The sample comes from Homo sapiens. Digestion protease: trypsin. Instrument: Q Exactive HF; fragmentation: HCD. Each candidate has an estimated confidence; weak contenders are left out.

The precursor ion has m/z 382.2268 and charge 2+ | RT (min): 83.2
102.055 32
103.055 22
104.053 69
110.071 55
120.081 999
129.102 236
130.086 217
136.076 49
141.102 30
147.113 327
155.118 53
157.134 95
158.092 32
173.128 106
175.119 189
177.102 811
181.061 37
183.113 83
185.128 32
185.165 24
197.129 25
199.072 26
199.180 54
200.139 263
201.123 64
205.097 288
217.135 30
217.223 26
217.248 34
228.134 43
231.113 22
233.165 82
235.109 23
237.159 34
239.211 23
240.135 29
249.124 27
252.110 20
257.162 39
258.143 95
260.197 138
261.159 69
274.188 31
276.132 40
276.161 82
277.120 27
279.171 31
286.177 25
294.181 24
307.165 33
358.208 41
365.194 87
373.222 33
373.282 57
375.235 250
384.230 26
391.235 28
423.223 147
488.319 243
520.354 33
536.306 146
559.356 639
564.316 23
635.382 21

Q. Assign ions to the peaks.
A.
immonium F 120.081
a2 177.102
y5 559.356
b2 205.097
y3 375.235
y4 488.319
y1 175.119
internal TV-CO 173.128
internal AI-CO 157.134
internal TV-H2O 183.113
internal TV 201.123
y3-NH3 358.208
b3 276.132
y2-NH3 257.162
parent-H2O^2 373.222
internal AI 185.128
y1-NH3 158.092
y2 274.188
internal AIT 286.177

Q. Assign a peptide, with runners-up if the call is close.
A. {"GFAITVR": 0.99}

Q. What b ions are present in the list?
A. b2 and b3.

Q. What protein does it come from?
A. 1-acyl-sn-glycerol-3-phosphate acyltransferase delta (AGPAT4, Q9NRZ5), residues 210 to 216.